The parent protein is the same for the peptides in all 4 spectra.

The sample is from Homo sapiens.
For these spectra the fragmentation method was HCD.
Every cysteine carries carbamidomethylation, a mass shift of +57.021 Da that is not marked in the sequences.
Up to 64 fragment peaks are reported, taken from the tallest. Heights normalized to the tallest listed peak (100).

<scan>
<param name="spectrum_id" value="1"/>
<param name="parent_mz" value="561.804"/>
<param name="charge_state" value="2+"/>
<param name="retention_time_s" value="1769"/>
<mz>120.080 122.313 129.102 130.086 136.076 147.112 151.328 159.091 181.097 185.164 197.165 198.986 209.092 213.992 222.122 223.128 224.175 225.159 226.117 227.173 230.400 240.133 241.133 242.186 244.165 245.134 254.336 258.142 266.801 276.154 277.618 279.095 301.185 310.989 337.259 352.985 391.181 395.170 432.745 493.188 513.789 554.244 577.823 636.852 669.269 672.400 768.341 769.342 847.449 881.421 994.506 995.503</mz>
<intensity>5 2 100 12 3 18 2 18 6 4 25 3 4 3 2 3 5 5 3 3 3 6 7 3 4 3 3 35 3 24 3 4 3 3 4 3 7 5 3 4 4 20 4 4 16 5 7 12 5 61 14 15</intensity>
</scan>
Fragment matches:
  129.102 y1-H2O+
  130.086 y1-NH3+
  136.076 Imm-Y
  147.112 y1+
  224.175 b2-H2O+
  225.159 b2-NH3+
  227.173 internal IL
  242.186 b2+
  258.142 y2-H2O+
  276.154 y2+
  279.095 internal DY
  337.259 b3-H2O+
  391.181 y3+
  493.188 internal VDYD
  554.244 y4+
  669.269 y5+
  768.341 y6+
  847.449 b7+
  881.421 y7+
  994.506 y8+
  995.503 y8+ iso1
Proposed peptide: KILVDYDEK (99%)

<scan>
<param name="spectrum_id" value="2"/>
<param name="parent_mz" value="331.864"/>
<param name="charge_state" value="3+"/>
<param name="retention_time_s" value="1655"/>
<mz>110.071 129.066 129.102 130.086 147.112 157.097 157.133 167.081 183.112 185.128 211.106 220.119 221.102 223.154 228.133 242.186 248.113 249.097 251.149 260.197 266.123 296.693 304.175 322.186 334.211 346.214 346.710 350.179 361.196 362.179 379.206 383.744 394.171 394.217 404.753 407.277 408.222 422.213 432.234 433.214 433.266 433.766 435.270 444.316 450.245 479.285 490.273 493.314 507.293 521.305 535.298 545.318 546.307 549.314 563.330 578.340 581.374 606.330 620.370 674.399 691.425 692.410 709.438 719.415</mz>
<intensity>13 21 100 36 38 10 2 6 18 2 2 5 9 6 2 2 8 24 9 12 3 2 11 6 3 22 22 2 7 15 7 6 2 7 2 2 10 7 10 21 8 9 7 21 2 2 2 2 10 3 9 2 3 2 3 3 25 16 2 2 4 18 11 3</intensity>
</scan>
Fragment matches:
  110.071 Imm-H
  129.066 b2+
  129.102 y1-H2O+
  130.086 y1-NH3+
  147.112 y1+
  228.133 internal AGV
  242.186 y2-H2O+
  260.197 y2+
  322.186 internal HIA
  346.710 y6-NH3++
  379.206 internal QHI
  404.753 y7++
  422.213 internal GVQH
  433.266 y8++
  435.270 internal HIAL
  444.316 y4+
  450.245 internal QHIA
  581.374 y5+
  692.410 y6-NH3+
  709.438 y6+
Proposed peptide: GAGVQHIALK (99%)

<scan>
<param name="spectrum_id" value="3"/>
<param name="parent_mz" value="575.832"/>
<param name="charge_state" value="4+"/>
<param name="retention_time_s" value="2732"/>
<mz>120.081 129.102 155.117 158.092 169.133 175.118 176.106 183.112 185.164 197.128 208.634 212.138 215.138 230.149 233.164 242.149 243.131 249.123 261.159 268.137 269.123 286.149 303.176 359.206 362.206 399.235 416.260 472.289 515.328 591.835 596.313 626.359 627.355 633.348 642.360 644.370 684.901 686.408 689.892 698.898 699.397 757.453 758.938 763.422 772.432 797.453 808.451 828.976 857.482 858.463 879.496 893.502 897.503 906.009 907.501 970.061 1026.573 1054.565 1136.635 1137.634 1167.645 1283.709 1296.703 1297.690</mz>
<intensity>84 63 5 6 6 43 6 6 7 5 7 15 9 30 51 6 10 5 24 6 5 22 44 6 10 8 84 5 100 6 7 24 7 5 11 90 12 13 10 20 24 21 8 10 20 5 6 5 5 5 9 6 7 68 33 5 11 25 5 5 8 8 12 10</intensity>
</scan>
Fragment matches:
  120.081 Imm-F
  158.092 y1-NH3+
  169.133 internal PV-CO
  175.118 y1+
  197.128 internal PV
  208.634 y3++
  212.138 internal TK-H2O
  215.138 internal TL
  230.149 internal TK
  233.164 a2+
  242.149 internal IQ
  243.131 internal LE
  249.123 internal FT
  261.159 b2+
  286.149 y2-NH3+
  303.176 y2+
  362.206 b3+
  399.235 y3-NH3+
  416.260 y3+
  472.289 b4-H2O+
  515.328 y4+
  591.835 b10++
  596.313 internal PVQDR
  626.359 y5-H2O+
  633.348 b11-H2O++
  642.360 b11++
  644.370 y5+
  686.408 y11++
  689.892 b12-H2O++
  698.898 b12++
  699.397 b12++ iso1
  757.453 y6+
  763.422 b13-H2O++
  772.432 b13++
  797.453 b7-NH3+
  828.976 b14++
  857.482 y14++
  893.502 b15++
  897.503 y15-NH3++
  906.009 y15++
  970.061 y16++
  1283.709 b11+
Proposed peptide: IFTKPVQDRPTLFLEVIQR (99%)

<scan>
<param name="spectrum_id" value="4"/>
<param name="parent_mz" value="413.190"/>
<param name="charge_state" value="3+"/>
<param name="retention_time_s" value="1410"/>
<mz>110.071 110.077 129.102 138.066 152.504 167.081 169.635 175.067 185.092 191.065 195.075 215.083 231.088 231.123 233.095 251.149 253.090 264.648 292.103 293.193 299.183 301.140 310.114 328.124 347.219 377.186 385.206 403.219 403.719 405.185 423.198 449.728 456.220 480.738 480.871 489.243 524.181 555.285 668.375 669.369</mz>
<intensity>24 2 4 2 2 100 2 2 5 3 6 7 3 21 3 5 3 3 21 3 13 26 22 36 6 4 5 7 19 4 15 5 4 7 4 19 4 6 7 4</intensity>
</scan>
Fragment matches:
  110.071 Imm-H
  191.065 y2+
  233.095 a2+
  310.114 y3-H2O+
  328.124 y3+
  403.219 y7++
  423.198 internal GDHL
  456.220 y4+
  489.243 y9++
  555.285 y5+
  668.375 y6+
Proposed peptide: EMGDHLVKHGD (99%)

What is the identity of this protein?
4-hydroxyphenylpyruvate dioxygenase (HPD, P32754).

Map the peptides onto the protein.
EMGDHLVKHGD (81-91), GAGVQHIALK (261-270), KILVDYDEK (321-329), IFTKPVQDRPTLFLEVIQR (335-353).

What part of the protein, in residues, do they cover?
The sequence coverage is 49 of 393 residues, equal to 12%.